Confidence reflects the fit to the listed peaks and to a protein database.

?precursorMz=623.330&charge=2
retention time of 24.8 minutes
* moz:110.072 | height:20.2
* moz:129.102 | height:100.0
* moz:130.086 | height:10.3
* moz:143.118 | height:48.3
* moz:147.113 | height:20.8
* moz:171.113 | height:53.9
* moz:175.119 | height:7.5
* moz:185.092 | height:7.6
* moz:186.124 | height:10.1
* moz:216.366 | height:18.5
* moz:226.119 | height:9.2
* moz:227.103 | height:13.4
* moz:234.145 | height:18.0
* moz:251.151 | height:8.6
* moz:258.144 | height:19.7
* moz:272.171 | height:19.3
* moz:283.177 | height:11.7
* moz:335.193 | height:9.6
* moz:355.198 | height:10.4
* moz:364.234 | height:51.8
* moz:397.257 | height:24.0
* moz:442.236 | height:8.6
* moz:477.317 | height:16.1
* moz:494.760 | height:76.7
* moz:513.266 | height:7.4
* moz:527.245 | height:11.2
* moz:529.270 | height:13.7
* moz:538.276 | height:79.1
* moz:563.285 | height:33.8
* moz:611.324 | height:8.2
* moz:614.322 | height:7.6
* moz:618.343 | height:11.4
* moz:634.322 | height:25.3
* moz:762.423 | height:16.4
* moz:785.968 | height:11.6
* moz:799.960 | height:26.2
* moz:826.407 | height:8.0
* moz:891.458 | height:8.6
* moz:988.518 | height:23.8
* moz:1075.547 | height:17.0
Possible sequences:
* AVSPEKAPMTSK (99%)
PTMs: none
Chemical formula: C53H92N14O18S
Calculated mass: 1244.6435 Da
Explained intensity: 68%
Bond coverage: 9 of 11
Source protein: Treacle protein (Tcof1, O08784)
Protein's organism: Mus musculus
Peptide ends: one end was not made by the enzyme
Residues the ladder does not order: A1-V2, P8-M9
Explained peaks: 129.102 -> y1-H2O, 130.086 -> y1-NH3, 143.118 -> a2, 147.113 -> y1, 171.113 -> b2, 185.092 -> int SP, 227.103 -> int PE, 234.145 -> y2, 258.144 -> b3, 335.193 -> y3, 355.198 -> b4, 494.760 -> y9^2, 529.270 -> y10-H2O^2, 538.276 -> y10^2, 563.285 -> y5, 614.322 -> parent-H2O^2, 634.322 -> y6, 762.423 -> y7, 891.458 -> y8, 988.518 -> y9, 1075.547 -> y10

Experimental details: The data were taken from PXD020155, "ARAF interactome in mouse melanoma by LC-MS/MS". Biological source: Mus musculus. Experimental condition: strain: NRAS-mutated mouse melanoma cells; material: cultured melanoma cells; medium: HAM F-12 with 10% fetal bovine serum; extract: anti-ARAF immunoprecipitation, on-bead tryptic digest. Proteins were digested with trypsin. The spectra come from Q Exactive HF-X, and fragmentation was by HCD.